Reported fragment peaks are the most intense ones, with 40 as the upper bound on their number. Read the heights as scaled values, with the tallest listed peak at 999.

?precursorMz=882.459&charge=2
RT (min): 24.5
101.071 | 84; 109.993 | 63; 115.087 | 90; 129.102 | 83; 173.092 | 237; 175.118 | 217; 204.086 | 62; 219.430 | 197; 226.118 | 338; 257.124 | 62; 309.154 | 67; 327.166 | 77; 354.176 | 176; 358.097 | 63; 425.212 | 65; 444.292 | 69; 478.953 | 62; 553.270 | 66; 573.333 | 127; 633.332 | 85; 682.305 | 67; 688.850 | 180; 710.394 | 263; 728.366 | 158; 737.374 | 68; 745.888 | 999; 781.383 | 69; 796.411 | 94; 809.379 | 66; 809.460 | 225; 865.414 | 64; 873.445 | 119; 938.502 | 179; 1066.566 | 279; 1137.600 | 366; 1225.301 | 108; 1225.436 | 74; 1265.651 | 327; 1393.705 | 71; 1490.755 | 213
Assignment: TATPQQAQEVHEK[Formyl]LR
Conf.: 90%
Formula: C74H122N24O26; Matched intensity: 82%; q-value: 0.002; Protein match: Triosephosphate isomerase (TPI1, P60174); Position in protein: 176-190; Protein's organism: Homo sapiens; Precursor neutral mass: 1762.903 Da; Order not fixed by the main ion series: T1-A2, K13-L14
Labelled peaks:
  101.071 imm Q
  173.092 b2
  175.118 y1
  226.118 int. PQ
  257.124 int. QQ
  309.154 int. TPQ-H2O
  327.166 int. TPQ
  354.176 int. PQQ
  425.212 int. PQQA
  444.292 y3
  553.270 int. PQQAQ
  573.333 y4
  633.332 y10++
  688.850 y11-NH3++
  710.394 y5
  737.374 y12-NH3++
  745.888 y12++
  796.411 y13++
  809.379 b8-NH3
  809.460 y6
  873.445 prec-H2O++
  938.502 y7
  1066.566 y8
  1137.600 y9
  1265.651 y10
  1393.705 y11
  1490.755 y12

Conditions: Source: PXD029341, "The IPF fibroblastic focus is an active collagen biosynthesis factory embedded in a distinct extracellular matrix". Organism: Homo sapiens. Sample conditions: material: lung tissue, laser capture microdissected; clinical group: non-fibrotic control. Protein digestion was performed with trypsin. Fragmentation was carried out by HCD, with Q Exactive HF as the instrument.